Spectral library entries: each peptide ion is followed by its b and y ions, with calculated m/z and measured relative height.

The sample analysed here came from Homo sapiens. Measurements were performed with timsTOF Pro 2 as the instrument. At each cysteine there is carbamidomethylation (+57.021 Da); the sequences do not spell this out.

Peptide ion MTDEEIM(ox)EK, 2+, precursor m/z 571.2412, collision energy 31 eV
233.095 | 1.00 = b_2
276.155 | 0.12 = y_2
348.122 | 0.14 = b_3
423.191 | 1.00 = y_3
477.165 | 0.13 = b_4
536.275 | 0.45 = y_4
606.208 | 0.95 = b_5
665.317 | 0.60 = y_5
719.292 | 0.40 = b_6
794.360 | 0.37 = y_6
866.327 | 0.30 = b_7
909.387 | 0.57 = y_7
1010.435 | 0.13 = y_8

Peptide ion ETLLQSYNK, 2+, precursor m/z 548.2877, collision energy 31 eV
261.156 | 0.22 = y_2
344.182 | 0.33 = b_3
424.219 | 0.23 = y_3
457.266 | 0.31 = b_4
511.251 | 0.36 = y_4
639.310 | 1.00 = y_5
752.394 | 0.65 = y_6
865.478 | 0.27 = y_7

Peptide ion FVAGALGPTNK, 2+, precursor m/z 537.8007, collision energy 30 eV
247.144 | 0.30 = b_2
318.181 | 0.41 = b_3
362.203 | 0.06 = y_3
375.203 | 0.14 = b_4
446.240 | 0.12 = b_5
459.256 | 0.40 = y_4
516.278 | 0.54 = y_5
616.345 | 0.11 = b_7
629.362 | 0.46 = y_6
700.399 | 0.35 = y_7
757.420 | 0.42 = y_8
828.457 | 1.00 = y_9
927.526 | 0.07 = y_10

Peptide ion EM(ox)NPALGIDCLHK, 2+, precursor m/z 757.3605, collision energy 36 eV
391.128 | 0.15 = b_3
557.286 | 0.14 = y_4
559.218 | 0.52 = b_5
672.313 | 0.38 = y_5
729.324 | 0.41 = b_7
785.397 | 0.29 = y_6
842.408 | 0.60 = b_8
842.419 | 1.00 = y_7
957.435 | 0.24 = b_9
1123.593 | 0.23 = y_10

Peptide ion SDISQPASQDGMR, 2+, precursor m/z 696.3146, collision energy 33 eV
316.150 | 0.57 = b_3
363.181 | 0.32 = y_3
403.182 | 0.93 = b_4
478.208 | 0.28 = y_4
531.241 | 0.72 = b_5
606.266 | 0.67 = y_5
693.298 | 0.35 = y_6
764.336 | 0.13 = y_7
861.388 | 1.00 = y_8
989.447 | 0.33 = y_9
1029.448 | 0.27 = b_10
1076.479 | 0.91 = y_10

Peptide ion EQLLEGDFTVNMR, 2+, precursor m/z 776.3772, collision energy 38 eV
258.108 | 0.42 = b_2
371.193 | 0.36 = b_3
420.202 | 1.00 = y_3
484.277 | 0.37 = b_4
519.271 | 0.41 = y_4
613.319 | 0.37 = b_5
620.318 | 0.42 = y_5
670.341 | 0.88 = b_6
767.387 | 0.34 = y_6
785.368 | 0.63 = b_7
882.414 | 0.17 = y_7
939.435 | 0.39 = y_8
1068.478 | 0.17 = y_9
1181.562 | 0.73 = y_10

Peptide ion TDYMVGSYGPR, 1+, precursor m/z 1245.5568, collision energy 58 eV
272.172 | 0.98 = y_2
380.145 | 0.67 = b_3
492.257 | 0.73 = y_4
511.186 | 1.00 = b_4
579.289 | 0.40 = y_5
610.254 | 0.23 = b_5
636.310 | 0.19 = y_6
667.276 | 0.81 = b_6
735.378 | 0.40 = y_7
754.308 | 0.44 = b_7
866.419 | 0.65 = y_8
974.392 | 0.19 = b_9
1029.482 | 0.50 = y_9

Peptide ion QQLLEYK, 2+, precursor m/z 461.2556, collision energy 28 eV
310.176 | 1.00 = y_2
370.208 | 0.16 = b_3
439.219 | 0.32 = y_3
483.293 | 0.29 = b_4
552.303 | 0.44 = y_4
612.335 | 0.05 = b_5
665.387 | 0.35 = y_5
775.398 | 0.05 = b_6
793.445 | 0.11 = y_6

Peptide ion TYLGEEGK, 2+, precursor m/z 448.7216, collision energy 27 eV
204.134 | 0.11 = y_2
265.118 | 0.23 = b_2
333.177 | 0.19 = y_3
378.202 | 0.11 = b_3
462.219 | 0.12 = y_4
519.241 | 1.00 = y_5
632.325 | 0.69 = y_6
750.330 | 0.02 = b_7
795.388 | 0.25 = y_7

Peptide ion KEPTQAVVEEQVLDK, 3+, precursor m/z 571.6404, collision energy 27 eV
258.145 | 0.54 = b_2
262.140 | 0.27 = y_2
292.656 | 0.88 = b_5++
328.174 | 0.83 = b_6++
375.224 | 0.57 = y_3
377.708 | 0.59 = b_7++
427.243 | 0.70 = b_8++
474.292 | 0.51 = y_4
480.256 | 0.87 = y_8++
565.309 | 0.33 = y_10++
584.304 | 0.95 = b_5
602.351 | 0.84 = y_5
620.314 | 0.90 = b_11++
655.341 | 1.00 = b_6
726.391 | 0.60 = b_13++
731.393 | 0.51 = y_6
754.409 | 0.86 = b_7
853.478 | 0.25 = b_8
860.436 | 0.66 = y_7
959.504 | 0.13 = y_8
982.520 | 0.28 = b_9
1058.573 | 0.53 = y_9
1239.622 | 0.14 = b_11